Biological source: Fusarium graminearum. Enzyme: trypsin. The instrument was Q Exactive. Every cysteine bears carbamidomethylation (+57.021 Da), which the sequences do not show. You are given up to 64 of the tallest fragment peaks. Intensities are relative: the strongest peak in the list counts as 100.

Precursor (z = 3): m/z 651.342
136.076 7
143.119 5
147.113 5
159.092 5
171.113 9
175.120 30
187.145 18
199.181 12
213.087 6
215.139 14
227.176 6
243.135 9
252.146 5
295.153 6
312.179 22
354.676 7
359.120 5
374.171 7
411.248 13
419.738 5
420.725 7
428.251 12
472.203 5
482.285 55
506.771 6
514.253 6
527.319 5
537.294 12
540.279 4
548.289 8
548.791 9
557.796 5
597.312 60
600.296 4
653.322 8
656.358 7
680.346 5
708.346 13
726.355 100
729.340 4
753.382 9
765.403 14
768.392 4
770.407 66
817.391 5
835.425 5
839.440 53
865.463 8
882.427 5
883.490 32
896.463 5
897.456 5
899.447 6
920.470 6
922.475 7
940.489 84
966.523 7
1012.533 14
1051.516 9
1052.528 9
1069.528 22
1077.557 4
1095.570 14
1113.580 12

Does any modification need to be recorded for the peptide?
Negative.

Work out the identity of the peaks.
175.120 = y1, 312.179 = y2, 411.248 = y3, 482.285 = y4, 597.312 = y5, 726.355 = y6, 839.440 = y7, 940.489 = y8, 1069.528 = y9, 171.113 = b2, 527.319 = b5, 656.358 = b6, 770.407 = b7, 883.490 = b8, 1012.533 = b9, 506.771 = b9^2, 1113.580 = b10, 295.153 = y2-17, 708.346 = y6-18, 354.676 = y6-18^2, 922.475 = y8-18, 1051.516 = y9-18, 753.382 = b7-17, 1095.570 = b10-18, 548.289 = b10-18^2, 143.119 = a2, 187.145 = TL-28 internal, 215.139 = TL internal, 243.135 = LE internal, 359.120 = DEN internal, 472.203 = DENL internal, 548.791 = b10-18^2 13C

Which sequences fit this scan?
IGLKDENLETLEDAVHR
Match confidence: confident, 99%
Next best: none